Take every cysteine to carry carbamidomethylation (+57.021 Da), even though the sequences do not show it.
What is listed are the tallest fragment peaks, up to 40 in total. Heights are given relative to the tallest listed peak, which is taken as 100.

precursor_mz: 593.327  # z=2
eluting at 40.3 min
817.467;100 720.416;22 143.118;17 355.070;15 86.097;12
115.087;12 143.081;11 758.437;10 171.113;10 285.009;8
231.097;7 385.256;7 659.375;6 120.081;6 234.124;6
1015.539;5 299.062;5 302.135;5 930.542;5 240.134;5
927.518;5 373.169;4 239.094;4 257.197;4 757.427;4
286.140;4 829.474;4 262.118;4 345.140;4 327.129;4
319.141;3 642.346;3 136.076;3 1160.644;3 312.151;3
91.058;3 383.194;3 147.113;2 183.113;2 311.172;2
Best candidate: GLS[Formyl]AAVQAEALK (good)
Mods: formylation on S3
Molecular formula: C51H88N14O18
Backbone bonds with an ion: 6 of 11
Order not shown by the fragments: G1-L2, Q7-L11
Fragment matches: {"L/I immonium": 86.097, "a2": 143.118, "y1": 147.113, "b2": 171.113, "b3": 286.140, "y6-NH3": 642.346, "y6": 659.375, "y7": 758.437, "y8": 829.474, "y10": 1015.539}

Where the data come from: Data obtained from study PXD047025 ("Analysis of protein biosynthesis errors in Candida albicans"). Biological source: Candida albicans. The study develops mass spectrometry and bioinformatics pipelines to detect low-level amino acid misincorporation across the Candida albicans proteome. It compares a wild-type strain with an engineered strain that misincorporates leucine at high levels at CUG codons. Each lysate was split into 8 gel fractions, and the fractions were reinjected using exclusion lists. Sample conditions: strain: T0; genotype: wild type; material: cells; medium: YPD; time: exponential phase (OD 1.0-1.5). Digest: trypsin. Measured on Q Exactive.